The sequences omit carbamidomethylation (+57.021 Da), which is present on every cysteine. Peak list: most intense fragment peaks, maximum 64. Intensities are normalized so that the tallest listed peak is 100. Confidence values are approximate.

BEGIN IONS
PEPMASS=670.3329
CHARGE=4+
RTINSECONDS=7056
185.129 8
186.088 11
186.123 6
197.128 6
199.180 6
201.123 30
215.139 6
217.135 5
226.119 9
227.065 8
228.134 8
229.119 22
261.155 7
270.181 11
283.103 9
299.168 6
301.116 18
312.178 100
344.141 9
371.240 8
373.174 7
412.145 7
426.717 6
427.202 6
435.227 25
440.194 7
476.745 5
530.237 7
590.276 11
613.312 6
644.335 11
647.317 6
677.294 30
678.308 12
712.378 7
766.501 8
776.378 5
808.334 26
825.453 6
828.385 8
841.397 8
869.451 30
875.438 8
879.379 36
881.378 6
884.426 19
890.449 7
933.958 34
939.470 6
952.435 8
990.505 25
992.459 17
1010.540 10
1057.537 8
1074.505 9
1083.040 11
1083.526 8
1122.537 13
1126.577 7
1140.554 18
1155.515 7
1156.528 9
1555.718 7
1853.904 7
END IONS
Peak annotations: y2 at 312.178; y7 at 879.379; y15++ at 933.958; y5 at 677.294; internal VE-CO at 201.123; y6 at 808.334; y16++ at 990.505; internal VE at 229.119; y14++ at 884.426; y19++ at 1140.554; internal DGQ at 301.116; y8 at 992.459; y4 at 590.276; internal GQ at 186.088; b3 at 270.181; y18++ at 1083.040; y18-NH3++ at 1074.505; y9 iso1 at 1156.528; internal LA at 185.129; b20++ at 1126.577; y9 at 1155.515; y7++ at 440.194; y3 at 427.202
Candidate peptides:
* AVVEDGQIVIRPMN(+0.98)YLAMSYDHR 90%
Formula: C117H184N32O36S2
Calculated mass: 2677.2992 Da
Error: +1.2 ppm
Matched intensity: 58%
Cleavages seen: 14 of 22
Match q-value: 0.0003
Protein match: Dihydrolipoyllysine-residue succinyltransferase component of 2-oxoglutarate dehydrogenase complex (sucB, Q1LLP8)
Taxon: Cupriavidus metallidurans

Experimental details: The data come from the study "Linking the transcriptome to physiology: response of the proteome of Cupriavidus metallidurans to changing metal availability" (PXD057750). The sample derives from Cupriavidus metallidurans CH34. Sample conditions: medium: Tris-buffered mineral salt medium with sodium gluconate. Digest: trypsin. The mass spectrometer used was Orbitrap Exploris 480, with HCD as the fragmentation method.